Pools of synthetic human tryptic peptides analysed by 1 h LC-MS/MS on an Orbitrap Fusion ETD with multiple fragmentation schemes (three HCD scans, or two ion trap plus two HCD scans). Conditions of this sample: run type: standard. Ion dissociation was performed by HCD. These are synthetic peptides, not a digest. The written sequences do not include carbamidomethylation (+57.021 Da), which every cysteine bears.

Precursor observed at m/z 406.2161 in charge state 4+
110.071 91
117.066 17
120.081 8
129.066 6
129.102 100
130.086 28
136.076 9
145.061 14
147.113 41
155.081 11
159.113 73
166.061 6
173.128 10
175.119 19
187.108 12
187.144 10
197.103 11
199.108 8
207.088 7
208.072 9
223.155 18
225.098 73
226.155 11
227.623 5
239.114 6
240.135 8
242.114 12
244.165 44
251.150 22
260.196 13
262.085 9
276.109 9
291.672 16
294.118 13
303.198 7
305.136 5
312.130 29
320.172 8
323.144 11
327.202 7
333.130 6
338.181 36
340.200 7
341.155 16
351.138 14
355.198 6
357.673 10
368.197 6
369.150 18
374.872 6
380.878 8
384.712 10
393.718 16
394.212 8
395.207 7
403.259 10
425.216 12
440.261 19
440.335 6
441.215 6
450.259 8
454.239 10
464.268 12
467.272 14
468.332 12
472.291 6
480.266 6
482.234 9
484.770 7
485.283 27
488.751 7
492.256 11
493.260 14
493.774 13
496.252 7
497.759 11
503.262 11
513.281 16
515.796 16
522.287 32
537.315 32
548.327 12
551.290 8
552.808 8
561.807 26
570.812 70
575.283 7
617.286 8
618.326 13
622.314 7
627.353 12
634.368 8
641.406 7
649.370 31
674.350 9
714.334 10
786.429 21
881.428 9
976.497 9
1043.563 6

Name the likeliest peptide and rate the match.
GSSHLPGSLHTCKLK, 0.99

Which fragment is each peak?
mz,ion
129.102,y1-H2O+
110.071,imm H
570.812,y10++
147.113,y1+
338.181,internal SHL
522.287,y9++
649.370,y5+
312.130,internal SSH
130.086,y1-NH3+
561.807,y10-H2O++
786.429,y6+
369.150,b4+
117.066,a2+
393.718,y6++
341.155,a4+
513.281,y9-H2O++
351.138,b4-H2O+
145.061,b2+
493.774,y8++
294.118,internal SSH-H2O
260.196,y2+
627.353,y11++
548.327,y4+
425.216,internal SSHL
242.114,internal PGS
492.256,internal PGSLH
503.262,internal TCKL
384.712,y6-H2O++
454.239,a5+
482.234,b5+
380.878,y10+++
320.172,internal SHL-H2O
450.259,y7++
484.770,y8-H2O++
355.198,internal LPGS
1043.563,y9+

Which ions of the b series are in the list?
b2, b4 and b5.